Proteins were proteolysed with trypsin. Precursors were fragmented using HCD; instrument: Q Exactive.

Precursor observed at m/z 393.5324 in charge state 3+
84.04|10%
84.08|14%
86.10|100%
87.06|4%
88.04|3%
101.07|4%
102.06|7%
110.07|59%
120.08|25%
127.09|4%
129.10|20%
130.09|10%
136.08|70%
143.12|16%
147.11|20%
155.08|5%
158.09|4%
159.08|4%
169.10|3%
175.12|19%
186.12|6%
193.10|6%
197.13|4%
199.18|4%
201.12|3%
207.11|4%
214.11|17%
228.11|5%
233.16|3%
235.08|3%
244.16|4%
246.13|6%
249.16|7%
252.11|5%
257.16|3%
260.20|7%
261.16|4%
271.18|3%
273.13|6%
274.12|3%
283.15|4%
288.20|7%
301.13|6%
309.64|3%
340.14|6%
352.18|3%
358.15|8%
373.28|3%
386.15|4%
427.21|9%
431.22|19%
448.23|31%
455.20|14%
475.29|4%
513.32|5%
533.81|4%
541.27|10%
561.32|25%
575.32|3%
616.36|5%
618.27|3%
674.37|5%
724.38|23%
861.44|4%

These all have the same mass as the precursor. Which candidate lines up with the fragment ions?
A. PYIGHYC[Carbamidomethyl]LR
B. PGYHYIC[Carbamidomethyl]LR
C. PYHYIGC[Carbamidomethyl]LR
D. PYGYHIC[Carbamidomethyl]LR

B: PGYHYIC[Carbamidomethyl]LR.

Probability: 99%
Ion assignments: y1 = 175.12 | y2 = 288.20 | y3 = 448.23 | y4 = 561.32 | y5 = 724.38 | y6 = 861.44 | y6(2+) = 431.22 | y8(2+) = 541.27 | b2 = 155.08 | b4 = 455.20 | b4(2+) = 228.11 | b5 = 618.27 | b5(2+) = 309.64 | y1-NH3 = 158.09 | y2-NH3 = 271.18 | a2 = 127.09 | a4 = 427.21 | int(IC[Carbamidomethyl]-CO) = 246.13 | int(YH-CO) = 273.13 | int(IC[Carbamidomethyl]) = 274.12 | int(YH) = 301.13 | int(GYH) = 358.15 | imm L/I = 86.10 | imm H = 110.07 | imm Y = 136.08